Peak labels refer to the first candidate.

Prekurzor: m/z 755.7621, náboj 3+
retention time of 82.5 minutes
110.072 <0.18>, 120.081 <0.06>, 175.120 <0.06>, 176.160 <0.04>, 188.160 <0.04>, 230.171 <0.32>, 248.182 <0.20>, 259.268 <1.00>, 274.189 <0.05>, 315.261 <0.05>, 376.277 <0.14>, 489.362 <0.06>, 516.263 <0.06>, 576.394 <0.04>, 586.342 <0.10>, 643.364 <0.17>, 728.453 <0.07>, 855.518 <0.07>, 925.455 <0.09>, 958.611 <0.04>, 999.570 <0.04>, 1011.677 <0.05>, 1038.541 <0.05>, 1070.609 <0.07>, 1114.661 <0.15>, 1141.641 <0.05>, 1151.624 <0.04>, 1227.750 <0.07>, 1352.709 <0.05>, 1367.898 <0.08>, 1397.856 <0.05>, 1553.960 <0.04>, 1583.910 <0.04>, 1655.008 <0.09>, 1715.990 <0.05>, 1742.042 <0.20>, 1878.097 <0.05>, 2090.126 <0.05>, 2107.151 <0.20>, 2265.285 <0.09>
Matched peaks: 175.120 (y1 +R) | 274.189 (y2 +V) | 925.455 (y8) | 1038.541 (y9 +I) | 1151.624 (y10 +L) | 516.263 (b3 +[TMT6plex]-NGD) | 1114.661 (b6 +K[TMT6plex]IQ) | 1227.750 (b7 +L) | 1397.856 (b9 +IG) | 1715.990 (b12 +FGN) | 855.518 (b4-H2O) | 2265.285 (precursor) | 120.081 (imm(F)) | 230.171 (intact tag)
Sequence: [TMT6plex]-NGDK[TMT6plex]IQLIGFGNFEVR (prob. 0.99)
Chemical formula: C97[13C]8H167N25[15N]2O28 | Mass error: -1.7 ppm | Explained intensity: 28% | Bonds covered: 8 of 15 | From protein: DNA-binding protein HU 1 (hbs, P08821) | Position in protein: 38-53 | Species: Bacillus subtilis | Precursor neutral mass: 2264.264 Da

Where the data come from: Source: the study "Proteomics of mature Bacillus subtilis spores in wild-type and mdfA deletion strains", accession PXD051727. The sample was obtained from Bacillus subtilis PY79. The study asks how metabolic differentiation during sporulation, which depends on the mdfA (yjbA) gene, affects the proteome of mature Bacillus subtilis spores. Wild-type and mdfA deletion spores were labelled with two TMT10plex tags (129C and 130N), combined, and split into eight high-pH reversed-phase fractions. Recorded for this sample: strain: PY79; material: mature spores; extract: high pH reversed-phase peptide fraction; fraction: 7. Protease used: trypsin. Acquisition instrument: Orbitrap Fusion.